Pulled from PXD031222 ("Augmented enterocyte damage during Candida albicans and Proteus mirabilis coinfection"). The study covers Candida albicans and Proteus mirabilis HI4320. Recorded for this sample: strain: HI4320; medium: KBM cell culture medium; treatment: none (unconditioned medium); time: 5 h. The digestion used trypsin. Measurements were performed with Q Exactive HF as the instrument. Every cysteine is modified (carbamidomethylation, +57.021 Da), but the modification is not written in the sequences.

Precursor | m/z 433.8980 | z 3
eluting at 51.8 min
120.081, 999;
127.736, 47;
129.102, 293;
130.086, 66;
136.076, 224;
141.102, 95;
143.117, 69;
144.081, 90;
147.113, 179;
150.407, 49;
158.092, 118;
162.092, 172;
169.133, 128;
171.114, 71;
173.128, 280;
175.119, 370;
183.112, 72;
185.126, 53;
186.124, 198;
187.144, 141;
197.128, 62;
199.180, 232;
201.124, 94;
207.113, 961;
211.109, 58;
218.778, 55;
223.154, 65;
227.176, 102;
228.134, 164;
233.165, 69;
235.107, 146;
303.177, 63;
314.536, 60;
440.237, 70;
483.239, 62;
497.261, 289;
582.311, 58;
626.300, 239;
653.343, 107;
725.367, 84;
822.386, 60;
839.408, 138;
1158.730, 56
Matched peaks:
120.081	imm. F
158.092	y1-NH3
175.119	y1
199.180	internal LL-CO
207.113	a2
227.176	internal LL
228.134	internal LN
235.107	b2
303.177	y2
440.237	y3
497.261	y4
626.300	y5
725.367	y6
822.386	y7-NH3
839.408	y7
Top candidate: SFLLNVEGHQR (99%)
Error: -0.7 ppm; Explained intensity: 58%; Backbone bonds with an ion: 8 of 10; Species: Proteus mirabilis; Stretches of unproven order: S1-F2